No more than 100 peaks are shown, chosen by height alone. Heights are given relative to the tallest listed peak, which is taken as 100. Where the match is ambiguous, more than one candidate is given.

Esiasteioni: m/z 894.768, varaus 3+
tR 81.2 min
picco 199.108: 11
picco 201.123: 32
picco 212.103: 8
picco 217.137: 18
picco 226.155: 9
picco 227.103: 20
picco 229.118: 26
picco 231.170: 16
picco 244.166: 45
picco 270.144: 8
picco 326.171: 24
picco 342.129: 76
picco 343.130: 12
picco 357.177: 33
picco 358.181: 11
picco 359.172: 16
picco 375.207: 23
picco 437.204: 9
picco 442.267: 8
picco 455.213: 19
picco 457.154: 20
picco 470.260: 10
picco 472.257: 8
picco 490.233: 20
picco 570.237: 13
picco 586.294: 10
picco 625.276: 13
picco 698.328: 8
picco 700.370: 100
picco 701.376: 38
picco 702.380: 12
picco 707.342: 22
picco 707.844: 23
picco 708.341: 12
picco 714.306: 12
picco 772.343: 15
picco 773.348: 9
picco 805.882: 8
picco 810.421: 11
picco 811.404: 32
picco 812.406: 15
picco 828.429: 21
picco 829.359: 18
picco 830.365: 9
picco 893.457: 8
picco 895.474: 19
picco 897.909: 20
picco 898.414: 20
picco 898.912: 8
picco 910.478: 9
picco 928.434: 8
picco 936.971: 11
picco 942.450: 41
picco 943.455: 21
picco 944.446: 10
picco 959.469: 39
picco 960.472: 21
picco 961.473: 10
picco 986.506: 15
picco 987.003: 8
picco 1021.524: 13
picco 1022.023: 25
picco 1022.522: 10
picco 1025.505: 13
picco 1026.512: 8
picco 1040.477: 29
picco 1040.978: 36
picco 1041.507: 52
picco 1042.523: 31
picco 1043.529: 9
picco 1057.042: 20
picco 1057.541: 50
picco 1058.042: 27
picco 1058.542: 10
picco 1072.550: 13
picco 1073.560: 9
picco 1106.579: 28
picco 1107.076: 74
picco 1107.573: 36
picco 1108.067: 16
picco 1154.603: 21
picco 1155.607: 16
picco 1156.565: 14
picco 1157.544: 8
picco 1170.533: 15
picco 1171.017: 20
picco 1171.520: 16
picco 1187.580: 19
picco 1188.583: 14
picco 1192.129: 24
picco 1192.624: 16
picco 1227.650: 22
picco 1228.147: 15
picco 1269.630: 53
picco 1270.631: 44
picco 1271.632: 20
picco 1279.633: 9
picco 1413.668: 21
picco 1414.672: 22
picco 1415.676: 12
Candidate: IMDQHFGLVLDPEDLMQPIDMPK
ID confidence: 0.99
Molecular formula: C119H188N28O36S3
Monoisotopic mass: 2681.2903 Da
Cleavages seen: 15 of 22
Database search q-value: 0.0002
Protein's organism: Psylliodes chrysocephalus
Order not shown by the fragments: I1-H5, P12-E13, P18-I19, P22-K23
Fragment ions: y2 244.166, y3 375.207, y4 490.233, y6 700.370, y7 828.429, y8 959.469, y9 1072.550, y10 1187.580, y12 1413.668, y12^2 707.342, b5 625.276, b6 772.343, b7 829.359, b8 942.450, b9 1041.507, b10 1154.603, b11 1269.630, b14^2 805.882, y2-18 226.155, y5-17 586.294, y7-18 810.421, y7-17 811.404, y12-18^2 698.328, a2 217.137, int PE-28 199.108, int LD-28 201.123, int PE 227.103, int LD 229.118, int LDP 326.171, int DPE 342.129, int LDPE 455.213, int DPED 457.154, int DPE+i 343.130, y6+i 701.376, y6+2i 702.380, y12^2+i 707.844, y12^2+2i 708.341, b6+i 773.348, y7-17+i 812.406, b7+i 830.365, b8+i 943.455, y8+i 960.472, y8+2i 961.473, y9+i 1073.560, b10+i 1155.607, y10+i 1188.583, b11+i 1270.631, b11+2i 1271.632, y12+i 1414.672, y12+2i 1415.676

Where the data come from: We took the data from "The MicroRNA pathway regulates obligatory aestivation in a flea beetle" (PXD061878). Sample from Psylliodes chrysocephalus. Cleaved with trypsin. The mass spectrometer used was Q Exactive, with HCD as the fragmentation method.